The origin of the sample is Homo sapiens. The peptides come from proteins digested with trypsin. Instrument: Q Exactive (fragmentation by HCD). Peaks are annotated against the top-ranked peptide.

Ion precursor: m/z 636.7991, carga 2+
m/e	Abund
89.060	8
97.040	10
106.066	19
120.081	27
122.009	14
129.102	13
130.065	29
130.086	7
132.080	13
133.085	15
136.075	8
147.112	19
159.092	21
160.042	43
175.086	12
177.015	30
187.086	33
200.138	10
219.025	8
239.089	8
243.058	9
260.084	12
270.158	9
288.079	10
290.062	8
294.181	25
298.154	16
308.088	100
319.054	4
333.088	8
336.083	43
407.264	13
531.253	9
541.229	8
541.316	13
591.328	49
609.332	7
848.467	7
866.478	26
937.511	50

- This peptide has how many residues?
  10 residues in total.

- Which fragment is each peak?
  147.112 y1
294.181 y2
407.264 y3
609.332 y4
866.478 y7
937.511 y8
336.083 b2
129.102 y1-H2O
130.086 y1-NH3
591.328 y4-H2O
848.467 y7-H2O
122.009 a1
308.088 a2
120.081 immonium F
159.092 immonium W

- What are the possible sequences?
  C[Methylthio]WAGSLW[Oxidation]LFK (prob. 0.90)

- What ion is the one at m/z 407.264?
  The ion y3 accounts for m/z 407.264: the last 3 residues (LFK), charge 1+.

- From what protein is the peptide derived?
  Methylosome protein WDR77 (WDR77, Q9BQA1), residues 53 to 62.

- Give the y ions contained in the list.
  y1, y2, y3, y4, y7 and y8.

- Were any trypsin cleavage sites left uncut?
  Missed sites: 0.